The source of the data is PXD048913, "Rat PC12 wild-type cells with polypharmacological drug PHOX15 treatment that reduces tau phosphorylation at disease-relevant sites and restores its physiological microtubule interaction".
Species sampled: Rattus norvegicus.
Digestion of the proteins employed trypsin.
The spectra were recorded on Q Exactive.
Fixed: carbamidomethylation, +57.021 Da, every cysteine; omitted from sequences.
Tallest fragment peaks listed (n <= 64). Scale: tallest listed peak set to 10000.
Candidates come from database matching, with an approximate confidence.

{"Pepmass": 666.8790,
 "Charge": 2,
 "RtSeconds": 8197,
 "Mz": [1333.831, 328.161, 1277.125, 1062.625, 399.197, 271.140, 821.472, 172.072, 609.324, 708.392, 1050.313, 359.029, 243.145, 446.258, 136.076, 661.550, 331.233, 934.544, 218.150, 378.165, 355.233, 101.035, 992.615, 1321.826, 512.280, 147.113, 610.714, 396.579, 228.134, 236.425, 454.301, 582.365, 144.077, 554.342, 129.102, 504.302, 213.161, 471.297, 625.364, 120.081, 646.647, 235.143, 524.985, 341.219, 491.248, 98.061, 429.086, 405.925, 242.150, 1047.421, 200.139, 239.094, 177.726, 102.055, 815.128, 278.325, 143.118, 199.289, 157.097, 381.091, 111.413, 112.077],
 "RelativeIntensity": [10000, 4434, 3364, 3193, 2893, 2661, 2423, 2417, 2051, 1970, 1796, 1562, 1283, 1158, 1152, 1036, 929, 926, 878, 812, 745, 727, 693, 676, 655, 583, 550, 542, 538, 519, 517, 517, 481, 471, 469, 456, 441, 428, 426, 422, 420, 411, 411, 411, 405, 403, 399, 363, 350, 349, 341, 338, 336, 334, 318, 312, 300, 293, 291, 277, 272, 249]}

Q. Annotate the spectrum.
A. 328.161 b4, 1062.625 y10, 399.197 b5, 271.140 b3, 821.472 y7, 172.072 b2, 609.324 y5, 708.392 y6, 243.145 a3, 446.258 y4, 136.076 Y immonium, 331.233 y3, 934.544 y8, 218.150 y2, 378.165 internal VYD, 355.233 internal GALL, 101.035 b1, 512.280 b6, 147.113 y1, 228.134 internal AVG, 144.077 a2, 129.102 y1-H2O, 213.161 internal LV, 625.364 b7, 341.219 internal VGAL, 491.248 internal LVYD, 242.150 internal GAL, 200.139 y2-H2O, 157.097 internal VG

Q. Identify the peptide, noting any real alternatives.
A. [+43.0058]-GAVGALLVYDIAK [probable, 90%]

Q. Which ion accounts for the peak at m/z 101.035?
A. At m/z 101.035 the ion is b1, which denotes the first residue (G), charge 1+.

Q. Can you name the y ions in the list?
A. y1, y2, y3, y4, y5, y6, y7, y8 and y10.